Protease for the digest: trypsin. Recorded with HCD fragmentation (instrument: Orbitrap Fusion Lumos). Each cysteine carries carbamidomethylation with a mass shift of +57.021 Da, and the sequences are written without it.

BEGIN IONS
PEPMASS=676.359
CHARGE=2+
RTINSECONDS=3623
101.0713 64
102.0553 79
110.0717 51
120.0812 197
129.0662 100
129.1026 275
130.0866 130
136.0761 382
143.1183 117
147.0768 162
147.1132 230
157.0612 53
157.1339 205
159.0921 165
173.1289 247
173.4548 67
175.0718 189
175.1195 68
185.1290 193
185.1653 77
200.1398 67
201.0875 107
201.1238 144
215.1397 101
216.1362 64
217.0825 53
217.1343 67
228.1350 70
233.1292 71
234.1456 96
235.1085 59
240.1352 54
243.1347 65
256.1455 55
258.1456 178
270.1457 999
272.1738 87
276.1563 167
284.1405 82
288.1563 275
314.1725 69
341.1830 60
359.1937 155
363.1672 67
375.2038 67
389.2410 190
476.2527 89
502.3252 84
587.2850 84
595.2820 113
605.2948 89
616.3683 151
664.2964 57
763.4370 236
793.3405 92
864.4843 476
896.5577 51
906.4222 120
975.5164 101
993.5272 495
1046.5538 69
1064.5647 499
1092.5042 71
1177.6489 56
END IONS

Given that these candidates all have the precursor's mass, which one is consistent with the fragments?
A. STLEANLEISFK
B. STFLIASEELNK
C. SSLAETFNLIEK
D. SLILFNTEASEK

C. Looking at matched b and y ions, we get 1 for A, 1 for B, 13 for C and 3 for D.

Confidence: firm, 99%
Fragment annotation:
imm. E 102.06
imm. F 120.08
y1-H2O 129.10
y1-NH3 130.09
a2 147.08
y1 147.11
b2-H2O 157.06
internal-LA-CO 157.13
internal-SL-CO 173.13
b2 175.07
internal-LA 185.13
internal-NL-CO 200.14
internal-AE 201.09
internal-SL 201.12
internal-IE-CO 215.14
internal-NL 228.14
internal-IE 243.13
y2-H2O 258.15
b3-H2O 270.15
y2 276.16
b3 288.16
internal-LAE 314.17
b4-H2O 341.18
b4 359.19
internal-TFN 363.17
internal-FNL 375.20
y3 389.24
internal-TFNL 476.25
y4 502.33
y5 616.37
y6 763.44
y7 864.48
y8-H2O 975.52
y8 993.53
y9-H2O 1046.55
y9 1064.56
y10 1177.65
Probably mixed in: YPWIEWDESK [z=2] - y2 234.15, y5 664.30, y6 793.34, y7 906.42, y8 1092.50